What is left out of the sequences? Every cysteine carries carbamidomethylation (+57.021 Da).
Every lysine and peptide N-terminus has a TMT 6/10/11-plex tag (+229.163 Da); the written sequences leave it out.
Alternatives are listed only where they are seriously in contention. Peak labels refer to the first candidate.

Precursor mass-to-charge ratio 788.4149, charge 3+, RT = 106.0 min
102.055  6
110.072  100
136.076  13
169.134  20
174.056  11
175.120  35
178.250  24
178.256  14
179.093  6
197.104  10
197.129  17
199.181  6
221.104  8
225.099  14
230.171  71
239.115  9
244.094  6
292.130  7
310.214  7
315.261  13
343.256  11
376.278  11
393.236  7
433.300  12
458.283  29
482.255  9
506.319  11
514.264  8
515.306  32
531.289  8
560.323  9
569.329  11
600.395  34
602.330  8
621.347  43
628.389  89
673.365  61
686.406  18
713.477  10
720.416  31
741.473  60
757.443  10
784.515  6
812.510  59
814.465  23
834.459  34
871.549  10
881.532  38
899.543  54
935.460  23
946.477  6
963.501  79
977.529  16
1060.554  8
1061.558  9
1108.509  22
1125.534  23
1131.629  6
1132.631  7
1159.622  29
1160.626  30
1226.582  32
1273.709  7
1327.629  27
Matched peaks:
* 175.120 = y1 +R
* 531.289 = y4 +NLE
* 602.330 = y5 +A
* 673.365 = y6 +A
* 935.460 = y8 +FD
* 1125.534 = y9 +W(+3.99)
* 1226.582 = y10 +T
* 1327.629 = y11 +T
* 343.256 = b1 +I
* 458.283 = b2 +D
* 515.306 = b3 +G
* 628.389 = b4 +L
* 741.473 = b5 +I
* 812.510 = b6 +A
* 899.543 = b7 +S
* 569.329 = b9²⁺ +HT
* 514.264 = y4-NH3
* 1108.509 = y9-NH3
* 881.532 = b7-H2O
* 560.323 = b9-H2O²⁺
* 315.261 = a1
* 600.395 = a4
* 713.477 = a5
* 784.515 = a6
* 871.549 = a7
* 197.104 = SH-CO internal
* 221.104 = HT-H2O internal
* 225.099 = SH internal
* 239.115 = HT internal
* 292.130 = TW(+3.99) internal
* 102.055 = imm E
* 110.072 = imm H
* 230.171 = intact tag
Rank 1: IDGLIASHTTW(+3.99)FDAANLER
Estimated probability: 90%
Other candidates: -
Molecular formula: C102[13C]4H164N27[15N]O33
Order not shown by the fragments: F12-D13, N16-E18

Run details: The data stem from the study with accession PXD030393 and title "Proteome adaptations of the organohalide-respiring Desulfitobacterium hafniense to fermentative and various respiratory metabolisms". Taxonomy: Desulfitobacterium hafniense DCB-2. Sample details: strain: DCB-2; material: cells; extract: OFF-Gel peptide fraction; fraction: 02. The digestion used trypsin. Instrument = Orbitrap Fusion Lumos; fragmentation = HCD.